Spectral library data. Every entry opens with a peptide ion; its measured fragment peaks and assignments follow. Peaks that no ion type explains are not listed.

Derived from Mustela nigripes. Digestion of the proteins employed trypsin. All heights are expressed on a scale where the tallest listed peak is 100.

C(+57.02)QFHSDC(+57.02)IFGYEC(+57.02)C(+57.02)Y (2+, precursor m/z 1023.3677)
342.112   100 y2;
935.311   70 b7;
1048.399   67 b8;
1252.479   61 b10;
502.141   58 y3;
1195.469   53 b9;
321.069   53 internal C(+57.02)C(+57.02);
1415.562   42 b11;
1544.578   42 b12;
324.101   29 y2-H2O;
775.285   28 b6;
573.229   26 b4;
1387.549   25 a11;
660.256   20 b5;
193.098   19 internal GY-CO;
1167.470   18 a9;
484.133   18 y3-H2O;
844.308   17 b13-NH3++;
221.093   16 internal GY;
436.166   15 b3;
289.097   15 b2;
1177.464   13 b9-H2O;
293.112   13 internal YE;
917.301   13 b7-H2O;
626.747   12 b10++;
293.075   12 internal C(+57.02)C(+57.02)-CO;
272.069   12 b2-NH3;
1030.388   12 b8-H2O;
1031.372   11 b8-NH3
Confidence: 99%